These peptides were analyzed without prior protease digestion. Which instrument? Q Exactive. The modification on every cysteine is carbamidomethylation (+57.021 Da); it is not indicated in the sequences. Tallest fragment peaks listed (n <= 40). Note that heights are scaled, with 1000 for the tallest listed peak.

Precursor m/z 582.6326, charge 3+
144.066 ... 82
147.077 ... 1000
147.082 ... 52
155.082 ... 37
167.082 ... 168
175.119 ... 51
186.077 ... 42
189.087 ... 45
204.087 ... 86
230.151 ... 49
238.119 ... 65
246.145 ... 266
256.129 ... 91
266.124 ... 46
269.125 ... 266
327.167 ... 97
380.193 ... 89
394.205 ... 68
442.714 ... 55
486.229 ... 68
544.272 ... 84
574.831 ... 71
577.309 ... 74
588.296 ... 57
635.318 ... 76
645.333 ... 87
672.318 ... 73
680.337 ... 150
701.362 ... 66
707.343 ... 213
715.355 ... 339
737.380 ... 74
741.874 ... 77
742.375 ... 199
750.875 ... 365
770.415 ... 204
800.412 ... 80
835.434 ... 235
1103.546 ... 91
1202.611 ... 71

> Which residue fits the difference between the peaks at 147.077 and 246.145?
Measured gap 99.068 versus residue mass 99.068: a match to valine (V).

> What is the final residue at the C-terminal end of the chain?
Glutamine, written Q.

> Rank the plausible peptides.
KTGQEYKPGNPSAAAVQ [99%]

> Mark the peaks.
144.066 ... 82 unknown
147.077 ... 1000 y1
147.082 ... 52 unknown
155.082 ... 37 internal PG
167.082 ... 168 unknown
175.119 ... 51 unknown
186.077 ... 42 unknown
189.087 ... 45 unknown
204.087 ... 86 unknown
230.151 ... 49 b2
238.119 ... 65 internal PSA-H2O
246.145 ... 266 y2
256.129 ... 91 internal PSA
266.124 ... 46 unknown
269.125 ... 266 internal PGN
327.167 ... 97 internal PSAA
380.193 ... 89 unknown
394.205 ... 68 unknown
442.714 ... 55 unknown
486.229 ... 68 unknown
544.272 ... 84 b5
574.831 ... 71 unknown
577.309 ... 74 unknown
588.296 ... 57 unknown
635.318 ... 76 b12-H2O 2+
645.333 ... 87 unknown
672.318 ... 73 unknown
680.337 ... 150 unknown
701.362 ... 66 unknown
707.343 ... 213 b6
715.355 ... 339 b14 2+
737.380 ... 74 unknown
741.874 ... 77 b15-H2O 2+
742.375 ... 199 b15-NH3 2+
750.875 ... 365 b15 2+
770.415 ... 204 unknown
800.412 ... 80 b16 2+
835.434 ... 235 b7
1103.546 ... 91 b10
1202.611 ... 71 y12

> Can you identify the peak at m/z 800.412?
That's b16 2+ at m/z 800.412, in other words the first 16 residues (KTGQEYKPGNPSAAAV), charge 2+.

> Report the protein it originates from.
Bifunctional glutamate/proline--tRNA ligase (Eprs1, Q8CGC7, Mus musculus), residues 794 to 810.